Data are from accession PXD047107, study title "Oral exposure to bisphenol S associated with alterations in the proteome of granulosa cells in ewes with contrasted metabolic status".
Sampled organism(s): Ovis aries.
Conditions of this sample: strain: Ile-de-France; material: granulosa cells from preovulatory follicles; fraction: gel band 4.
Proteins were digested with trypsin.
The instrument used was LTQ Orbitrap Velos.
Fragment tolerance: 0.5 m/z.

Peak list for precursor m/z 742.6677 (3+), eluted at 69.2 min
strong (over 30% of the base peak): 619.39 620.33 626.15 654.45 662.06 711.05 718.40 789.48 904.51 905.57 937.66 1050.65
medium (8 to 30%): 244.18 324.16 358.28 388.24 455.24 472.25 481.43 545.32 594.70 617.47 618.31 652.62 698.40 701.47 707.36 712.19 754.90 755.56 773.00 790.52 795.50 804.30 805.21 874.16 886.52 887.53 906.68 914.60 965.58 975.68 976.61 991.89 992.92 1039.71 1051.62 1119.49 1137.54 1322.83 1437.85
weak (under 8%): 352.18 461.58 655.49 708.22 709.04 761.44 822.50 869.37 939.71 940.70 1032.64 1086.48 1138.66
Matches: {"[Carbamidomethyl]-FFEHFGDLSNADAVM[Oxidation]NNPK": 0.60, "FFEH[Carbamidomethyl]FGDLSNADAVM[Oxidation]NNPK": 0.05}
The site of the modification is ambiguous.
Measured neutral mass: 2224.981 Da
Marked peaks (best match):
904.51	y8
619.39	y5
789.48	y7
662.06	b11++
718.40	y6
1050.65	b8
937.66	b7 or y17++
620.33	y5 isotope
905.57	y8 isotope
617.47	b10-H2O++
1051.62	b8 isotope
887.53	y8-NH3
472.25	y4
1137.54	b9
975.68	y9
324.16	a2
790.52	y7 isotope
754.90	b13++
244.18	y2
455.24	y4-NH3
976.61	y9 isotope
795.50	b14-H2O++
545.32	y10++
701.47	y6-NH3
991.89	b17++
481.43	b3
886.52	y8-H2O
358.28	y3
822.50	b6
1138.66	b9 isotope
352.18	b2